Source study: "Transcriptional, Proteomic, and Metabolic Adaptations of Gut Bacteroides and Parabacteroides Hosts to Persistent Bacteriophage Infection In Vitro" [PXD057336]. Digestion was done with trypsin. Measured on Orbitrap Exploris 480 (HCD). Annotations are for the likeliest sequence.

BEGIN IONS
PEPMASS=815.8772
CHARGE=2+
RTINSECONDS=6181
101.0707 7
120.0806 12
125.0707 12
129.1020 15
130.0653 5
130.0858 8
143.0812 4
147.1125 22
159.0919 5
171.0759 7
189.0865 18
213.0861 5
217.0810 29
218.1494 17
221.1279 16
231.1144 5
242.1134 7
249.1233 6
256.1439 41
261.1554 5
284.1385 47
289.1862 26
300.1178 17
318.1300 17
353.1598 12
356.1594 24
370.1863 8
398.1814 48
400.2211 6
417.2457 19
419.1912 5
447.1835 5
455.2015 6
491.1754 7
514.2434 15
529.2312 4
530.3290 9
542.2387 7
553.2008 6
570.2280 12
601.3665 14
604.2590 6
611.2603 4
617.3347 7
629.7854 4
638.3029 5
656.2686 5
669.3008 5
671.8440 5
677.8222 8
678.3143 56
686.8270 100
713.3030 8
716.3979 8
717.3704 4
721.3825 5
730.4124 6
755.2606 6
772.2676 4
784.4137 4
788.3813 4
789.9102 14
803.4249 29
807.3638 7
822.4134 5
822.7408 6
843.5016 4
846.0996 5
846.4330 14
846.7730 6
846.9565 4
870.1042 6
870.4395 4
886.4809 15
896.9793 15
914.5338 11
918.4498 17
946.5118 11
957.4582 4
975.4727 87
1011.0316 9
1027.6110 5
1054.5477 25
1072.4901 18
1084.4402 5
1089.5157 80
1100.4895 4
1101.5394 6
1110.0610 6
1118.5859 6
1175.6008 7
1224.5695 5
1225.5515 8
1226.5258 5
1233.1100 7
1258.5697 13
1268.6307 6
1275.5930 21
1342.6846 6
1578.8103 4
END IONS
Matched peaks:
y1	147.11
y2	218.15
y3	289.19
y4	417.25
y5	530.33
y6	601.37
y7	716.40
y8	803.42
y9	918.45
y10	975.47
y11	1089.52
y12	1275.59
y12 2+	638.30
y13 2+	686.83
b3	356.16
b4	542.24
b6	713.30
y1-H2O	129.10
y1-NH3	130.09
y4-NH3	400.22
y10-H2O	957.46
y11-NH3	1072.49
y12-NH3	1258.57
y12-NH3 2+	629.79
y13-H2O 2+	677.82
y13-NH3 2+	678.31
a2	231.11
a4	514.24
p-NH3 2+	807.36
int(AA)	143.08
int(PW-CO)	256.14
int(PW)	284.14
int(PWN)	398.18
int(PWNG)	455.20
int(PWNGD)	570.23
Q immonium	101.07
F immonium	120.08
W immonium	159.09
ID: (pyro)-QFPWNGDSDALQAAK, secure, 99%
PTMs: cyclisation to pyroglutamate on the N-terminus | Elemental formula: C73H103N19O24 | Monoisotopic mass: 1629.7423 Da | Share of listed intensity explained: 63% | Observed mass: 1629.740 Da | Residues whose order the peaks leave open: Q1-F2
Probably mixed in: PDYDLIAILGPTASGK (2+), giving b2 213.09, b4 491.18, b5 604.26, y8 730.41, b7 788.38, y10 914.53, y11 1027.61